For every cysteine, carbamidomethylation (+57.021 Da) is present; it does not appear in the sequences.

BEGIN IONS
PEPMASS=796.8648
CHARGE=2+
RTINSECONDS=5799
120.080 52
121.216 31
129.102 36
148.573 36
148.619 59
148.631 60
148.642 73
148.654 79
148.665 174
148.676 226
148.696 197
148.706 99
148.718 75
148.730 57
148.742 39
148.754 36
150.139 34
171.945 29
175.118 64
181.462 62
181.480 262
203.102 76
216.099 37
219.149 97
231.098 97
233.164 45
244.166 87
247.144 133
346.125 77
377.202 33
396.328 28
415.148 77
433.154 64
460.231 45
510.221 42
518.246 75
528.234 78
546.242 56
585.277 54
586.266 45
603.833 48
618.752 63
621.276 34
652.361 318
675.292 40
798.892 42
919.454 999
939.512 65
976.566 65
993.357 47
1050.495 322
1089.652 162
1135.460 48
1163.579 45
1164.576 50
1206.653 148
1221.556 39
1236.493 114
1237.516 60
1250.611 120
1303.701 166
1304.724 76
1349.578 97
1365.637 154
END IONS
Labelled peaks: -
Matches: none found

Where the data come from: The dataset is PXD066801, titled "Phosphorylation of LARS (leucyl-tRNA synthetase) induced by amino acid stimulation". Material from Homo sapiens was analysed. HEK293T cells transfected with FLAG-LARS; RIPA lysis, anti-FLAG resin pull-down, SDS-PAGE, in-gel trypsin digestion of LARS band, graphite desalting; label-free LC-MS/MS on Orbitrap Eclipse. Protease for the digest: trypsin. Instrument used: Orbitrap Eclipse.